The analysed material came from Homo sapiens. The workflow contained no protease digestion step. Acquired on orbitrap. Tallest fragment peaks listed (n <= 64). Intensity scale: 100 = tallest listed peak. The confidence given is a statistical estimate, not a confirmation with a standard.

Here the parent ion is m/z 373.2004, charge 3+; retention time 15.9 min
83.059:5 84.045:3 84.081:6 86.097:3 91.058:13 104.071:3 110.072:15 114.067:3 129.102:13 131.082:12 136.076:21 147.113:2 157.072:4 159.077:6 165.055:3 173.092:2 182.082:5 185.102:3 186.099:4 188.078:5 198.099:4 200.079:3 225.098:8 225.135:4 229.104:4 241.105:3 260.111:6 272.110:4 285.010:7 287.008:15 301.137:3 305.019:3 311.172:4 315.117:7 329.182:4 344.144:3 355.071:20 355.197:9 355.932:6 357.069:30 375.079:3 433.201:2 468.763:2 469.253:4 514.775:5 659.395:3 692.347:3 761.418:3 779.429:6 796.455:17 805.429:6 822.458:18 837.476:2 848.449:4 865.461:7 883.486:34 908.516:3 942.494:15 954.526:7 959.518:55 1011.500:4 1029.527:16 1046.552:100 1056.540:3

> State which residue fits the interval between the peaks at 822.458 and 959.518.
Observed 137.060, residue mass 137.059, matched to histidine (H).

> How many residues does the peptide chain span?
It contains 9 residues.

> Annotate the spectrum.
{"immonium Q-17": 84.045, "immonium L/I": 86.097, "immonium H": 110.072, "a2": 131.082, "immonium Y": 136.076, "b2": 159.077, "y1": 182.082, "internal-SH": 225.098, "b8^2": 468.763, "y8-18^2": 514.775, "y5-17": 692.347, "y6-17": 805.429, "y6": 822.458, "y7-17": 942.494, "y7": 959.518, "y8-17": 1029.527, "y8": 1046.552}

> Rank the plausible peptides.
ASHLRRSQY
Certainty: 0.98

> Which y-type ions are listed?
y1, y6, y7 and y8.

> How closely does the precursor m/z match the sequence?
The error is +0.5 ppm relative to the theoretical m/z of 373.2002.

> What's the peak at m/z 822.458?
At m/z 822.458: y6, corresponding to the last 6 residues (LRRSQY), charge 1+.